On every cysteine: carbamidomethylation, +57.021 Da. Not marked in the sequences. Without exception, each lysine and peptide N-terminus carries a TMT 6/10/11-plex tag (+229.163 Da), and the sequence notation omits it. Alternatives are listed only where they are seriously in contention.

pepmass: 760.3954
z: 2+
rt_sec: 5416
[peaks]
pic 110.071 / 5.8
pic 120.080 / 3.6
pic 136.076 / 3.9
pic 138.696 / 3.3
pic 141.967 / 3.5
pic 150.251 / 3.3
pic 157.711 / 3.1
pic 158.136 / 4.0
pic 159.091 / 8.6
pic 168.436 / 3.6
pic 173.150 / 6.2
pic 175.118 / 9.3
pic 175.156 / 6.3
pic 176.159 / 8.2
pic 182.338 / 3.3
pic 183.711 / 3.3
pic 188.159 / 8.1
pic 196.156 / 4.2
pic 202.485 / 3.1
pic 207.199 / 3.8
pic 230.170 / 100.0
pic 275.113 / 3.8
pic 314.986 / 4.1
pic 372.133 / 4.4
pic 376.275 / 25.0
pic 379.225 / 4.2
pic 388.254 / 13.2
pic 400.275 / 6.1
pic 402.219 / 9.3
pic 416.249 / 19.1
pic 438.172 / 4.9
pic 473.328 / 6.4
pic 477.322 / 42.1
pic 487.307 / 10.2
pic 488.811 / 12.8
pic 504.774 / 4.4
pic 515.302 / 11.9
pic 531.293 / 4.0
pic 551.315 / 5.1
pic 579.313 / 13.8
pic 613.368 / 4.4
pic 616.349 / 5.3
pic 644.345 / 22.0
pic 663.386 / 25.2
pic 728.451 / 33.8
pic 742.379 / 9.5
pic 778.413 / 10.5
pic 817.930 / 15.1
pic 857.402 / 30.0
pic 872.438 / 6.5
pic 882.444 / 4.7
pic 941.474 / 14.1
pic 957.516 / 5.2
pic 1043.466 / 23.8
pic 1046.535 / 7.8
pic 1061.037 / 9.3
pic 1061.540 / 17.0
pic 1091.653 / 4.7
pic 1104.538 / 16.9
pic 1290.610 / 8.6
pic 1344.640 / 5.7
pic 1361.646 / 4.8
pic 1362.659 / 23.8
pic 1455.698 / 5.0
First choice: WYYDADTK (prob. 99%)
Mods: only the fixed ones | Elemental formula: C66[13C]8H104N12[15N]2O20 | Intensity explained: 50% | Backbone bonds with an ion: 6 of 7 | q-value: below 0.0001 | Source protein: Collagen type VI alpha 3 chain (COL6A3, A0ABI7X184) | Protein's organism: Felis catus | Observed mass: 1518.776 Da | Order not shown by the fragments: A5-D6
What each peak is:
136.076	imm. Y
159.091	imm. W
230.170	intact tag
376.275	y1
388.254	a1
416.249	b1
477.322	y2
551.315	a2
579.313	b2
663.386	y4
742.379	b3
778.413	y5
857.402	b4
941.474	y6
1043.466	b6
1104.538	y7

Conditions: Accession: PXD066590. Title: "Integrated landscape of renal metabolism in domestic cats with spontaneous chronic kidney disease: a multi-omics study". Sample origin: Felis catus. Digestion: trypsin. The peptides were measured on Orbitrap Fusion Lumos.